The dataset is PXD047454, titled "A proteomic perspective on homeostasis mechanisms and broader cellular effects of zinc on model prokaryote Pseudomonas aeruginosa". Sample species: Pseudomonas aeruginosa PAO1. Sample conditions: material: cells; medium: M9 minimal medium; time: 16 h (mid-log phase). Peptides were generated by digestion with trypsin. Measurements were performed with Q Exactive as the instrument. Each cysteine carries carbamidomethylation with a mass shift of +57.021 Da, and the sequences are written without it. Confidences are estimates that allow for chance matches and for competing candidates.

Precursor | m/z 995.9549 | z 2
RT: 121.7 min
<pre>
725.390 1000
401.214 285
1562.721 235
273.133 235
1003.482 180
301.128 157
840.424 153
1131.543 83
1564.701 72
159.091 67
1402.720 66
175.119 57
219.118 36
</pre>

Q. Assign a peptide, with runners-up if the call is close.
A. NWQCGTLQYDPNLPER - firm

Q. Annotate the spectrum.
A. immonium W (159.091) | y1+ (175.119) | a2+ (273.133) | b2+ (301.128) | y3+ (401.214) | y6+ (725.390) | y7+ (840.424) | y8+ (1003.482) | y9+ (1131.543) | y13+ (1562.721)

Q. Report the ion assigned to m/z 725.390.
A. The ion observed at m/z 725.390 is y6+. It represents the last 6 residues (PNLPER), charge 1+.

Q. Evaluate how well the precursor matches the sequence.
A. With a calculated m/z of 995.9574, the error comes to -2.5 ppm.